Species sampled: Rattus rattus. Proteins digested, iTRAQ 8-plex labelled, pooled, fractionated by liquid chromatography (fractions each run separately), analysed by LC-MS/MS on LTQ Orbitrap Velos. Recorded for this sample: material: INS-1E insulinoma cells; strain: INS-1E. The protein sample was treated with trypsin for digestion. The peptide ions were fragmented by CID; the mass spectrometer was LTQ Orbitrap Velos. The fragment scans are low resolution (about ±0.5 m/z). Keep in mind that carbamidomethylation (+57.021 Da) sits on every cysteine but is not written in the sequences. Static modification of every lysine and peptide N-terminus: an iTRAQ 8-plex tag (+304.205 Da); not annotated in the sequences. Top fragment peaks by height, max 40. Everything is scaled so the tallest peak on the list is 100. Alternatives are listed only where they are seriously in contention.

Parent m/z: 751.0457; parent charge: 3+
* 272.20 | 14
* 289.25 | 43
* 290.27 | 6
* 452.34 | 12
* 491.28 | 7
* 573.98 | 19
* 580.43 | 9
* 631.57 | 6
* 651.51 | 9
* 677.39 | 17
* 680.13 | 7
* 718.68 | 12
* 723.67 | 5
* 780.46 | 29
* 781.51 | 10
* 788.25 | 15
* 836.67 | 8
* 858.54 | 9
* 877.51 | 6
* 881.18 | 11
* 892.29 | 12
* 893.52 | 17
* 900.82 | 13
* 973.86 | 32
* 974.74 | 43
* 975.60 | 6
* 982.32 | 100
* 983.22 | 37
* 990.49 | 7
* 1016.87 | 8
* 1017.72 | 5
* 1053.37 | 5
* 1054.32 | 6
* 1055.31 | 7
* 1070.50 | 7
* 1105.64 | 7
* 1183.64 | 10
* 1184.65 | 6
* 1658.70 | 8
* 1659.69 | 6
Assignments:
289.25	y2 +NR
491.28	y4 +SD
677.39	y6 +GE
877.51	y8 +AE
990.49	y9 +L
573.98	y10^2+ +R
680.13	y12^2+ +PD
836.67	y15^2+ +AEI
900.82	y16^2+ +Q
452.34	b1 +F
580.43	b2 +Q
651.51	b3 +A
780.46	b4 +E
893.52	b5 +I
1105.64	b7 +PD
723.67	b10^2+ +RLA
788.25	b11^2+ +E
881.18	b13^2+ +GE
982.32	b15^2+ +SD
272.20	y2-17
781.51	b4 M+1
Leading candidate: FQAEIPDRLAEGESDNR (99%)
Cleavages seen: 12 of 16 | Order taken from the database: P6-D7, G12-E13, S14-D15, N16-R17